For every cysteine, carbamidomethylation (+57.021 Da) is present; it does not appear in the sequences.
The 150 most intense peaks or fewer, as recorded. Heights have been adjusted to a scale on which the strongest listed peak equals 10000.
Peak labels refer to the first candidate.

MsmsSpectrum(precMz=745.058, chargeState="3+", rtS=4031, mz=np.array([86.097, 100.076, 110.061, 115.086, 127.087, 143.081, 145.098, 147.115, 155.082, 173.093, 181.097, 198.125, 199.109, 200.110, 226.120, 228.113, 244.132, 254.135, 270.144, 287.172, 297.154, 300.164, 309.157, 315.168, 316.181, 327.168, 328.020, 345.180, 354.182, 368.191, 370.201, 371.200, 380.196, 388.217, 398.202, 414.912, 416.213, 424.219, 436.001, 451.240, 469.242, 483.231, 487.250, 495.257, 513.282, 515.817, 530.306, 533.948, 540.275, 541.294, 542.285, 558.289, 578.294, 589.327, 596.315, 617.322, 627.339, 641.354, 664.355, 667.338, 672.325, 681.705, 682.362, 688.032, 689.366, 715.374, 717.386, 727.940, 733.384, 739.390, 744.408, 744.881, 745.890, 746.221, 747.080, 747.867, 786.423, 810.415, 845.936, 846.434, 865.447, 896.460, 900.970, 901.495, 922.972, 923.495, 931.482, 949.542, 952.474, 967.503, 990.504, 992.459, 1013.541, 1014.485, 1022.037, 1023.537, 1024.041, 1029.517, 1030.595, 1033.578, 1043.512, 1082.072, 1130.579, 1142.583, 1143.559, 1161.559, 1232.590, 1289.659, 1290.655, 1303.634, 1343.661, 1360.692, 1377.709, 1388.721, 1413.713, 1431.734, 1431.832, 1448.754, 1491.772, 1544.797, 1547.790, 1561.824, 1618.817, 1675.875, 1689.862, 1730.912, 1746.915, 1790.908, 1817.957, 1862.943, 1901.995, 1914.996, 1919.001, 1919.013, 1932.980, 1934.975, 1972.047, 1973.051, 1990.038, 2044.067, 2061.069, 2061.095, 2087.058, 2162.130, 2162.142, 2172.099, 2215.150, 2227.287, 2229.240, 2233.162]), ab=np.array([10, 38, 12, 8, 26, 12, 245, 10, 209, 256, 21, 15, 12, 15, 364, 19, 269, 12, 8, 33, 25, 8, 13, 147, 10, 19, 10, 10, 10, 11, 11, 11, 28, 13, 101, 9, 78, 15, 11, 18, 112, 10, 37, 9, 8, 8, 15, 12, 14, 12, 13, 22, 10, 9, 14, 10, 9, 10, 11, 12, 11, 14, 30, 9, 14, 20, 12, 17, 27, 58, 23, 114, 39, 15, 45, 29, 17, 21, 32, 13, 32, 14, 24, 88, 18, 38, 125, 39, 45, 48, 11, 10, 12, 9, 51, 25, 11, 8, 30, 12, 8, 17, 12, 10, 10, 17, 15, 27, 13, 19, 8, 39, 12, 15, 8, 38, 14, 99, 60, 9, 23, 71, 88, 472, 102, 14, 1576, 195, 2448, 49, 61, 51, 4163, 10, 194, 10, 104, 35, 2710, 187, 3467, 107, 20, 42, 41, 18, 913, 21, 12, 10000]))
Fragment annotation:
86.097,immonium L/I
115.086,internal AA-28
143.081,internal AA
145.098,a2
147.115,y1
155.082,b2-18
173.093,b2
226.120,b3-18
244.132,b3
287.172,a4
297.154,b4-18
315.168,b4
345.180,internal TAAT
388.217,a5
398.202,b5-18
416.213,b5
469.242,b6-18
487.250,b6
540.275,b7-18
558.289,b7
589.327,y5
672.325,b8
689.366,y11^2+
739.390,precursor-17^3+
865.447,y15-17^2+
900.970,y16-17^2+
922.972,b18^2+
1013.541,y8-17
1022.037,y19-18^2+
1142.583,y9-17
1289.659,y10-17
1290.655,y10-17 M+1
1360.692,y11-17
1377.709,y11
1431.734,y12-17
1448.754,y12
1544.797,y13-17
1561.824,y13
1675.875,y14
1746.915,y15
1817.957,y16
1901.995,y17-17
1919.001,y17
1972.047,y18-18
1973.051,y18-18 M+1
1990.038,y18
2044.067,y19-17
2061.069,y19
2087.058,b20
2162.130,y20
2233.162,precursor
Candidate: ATAATAANLAAFEERRAELEK (confidence 90%)
PTMs: none
Chemical formula: C95H157N29O33
Calculated monoisotopic mass: 2232.1499 Da
Backbone bonds with an ion: 13 of 20
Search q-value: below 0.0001
Species: Pseudomonas fluorescens

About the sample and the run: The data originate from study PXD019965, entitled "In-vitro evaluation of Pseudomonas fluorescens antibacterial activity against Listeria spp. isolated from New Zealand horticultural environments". The specimen is from Pseudomonas fluorescens. The proteins had been digested by trypsin. Mass spectrometer used: TripleTOF 6600.